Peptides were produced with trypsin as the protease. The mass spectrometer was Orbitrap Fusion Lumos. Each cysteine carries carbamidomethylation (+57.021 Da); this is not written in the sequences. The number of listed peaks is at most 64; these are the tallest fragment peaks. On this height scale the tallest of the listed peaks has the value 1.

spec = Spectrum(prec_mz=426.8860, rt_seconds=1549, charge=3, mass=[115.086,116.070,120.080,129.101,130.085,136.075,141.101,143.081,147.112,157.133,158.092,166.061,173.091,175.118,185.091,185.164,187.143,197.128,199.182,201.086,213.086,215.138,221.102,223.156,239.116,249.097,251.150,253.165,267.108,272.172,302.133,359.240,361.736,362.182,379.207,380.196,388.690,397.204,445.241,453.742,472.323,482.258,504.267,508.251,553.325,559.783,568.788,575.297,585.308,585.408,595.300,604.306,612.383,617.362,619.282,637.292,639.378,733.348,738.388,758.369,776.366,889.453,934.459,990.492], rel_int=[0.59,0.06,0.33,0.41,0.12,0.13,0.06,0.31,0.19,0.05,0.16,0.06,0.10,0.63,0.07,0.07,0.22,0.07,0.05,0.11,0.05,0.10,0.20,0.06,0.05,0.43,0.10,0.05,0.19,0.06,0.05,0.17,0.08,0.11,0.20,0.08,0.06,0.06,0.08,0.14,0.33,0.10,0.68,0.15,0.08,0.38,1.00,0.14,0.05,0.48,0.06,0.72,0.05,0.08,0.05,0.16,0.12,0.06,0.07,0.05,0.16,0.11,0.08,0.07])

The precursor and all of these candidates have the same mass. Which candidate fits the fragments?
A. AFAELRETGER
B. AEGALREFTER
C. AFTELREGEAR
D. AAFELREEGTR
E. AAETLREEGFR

Choice E, AAETLREEGFR.

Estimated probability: 99%
Annotated peaks:
mz,ion
115.086,a2
120.080,immonium F
143.081,b2
158.092,y1-NH3
173.091,internal AE-CO
175.118,y1
187.143,internal TL-CO
197.128,internal TL-H2O
201.086,internal AE
215.138,internal TL
302.133,internal AET
362.182,y3-NH3
379.207,y3
388.690,y6-NH3 2+
397.204,y6 2+
453.742,y7 2+
504.267,y8 2+
508.251,y4
559.783,y9-H2O 2+
568.788,y9 2+
595.300,y10-H2O 2+
604.306,y10 2+
619.282,y5-H2O
637.292,y5
776.366,y6-NH3
889.453,y7-NH3
990.492,y8-NH3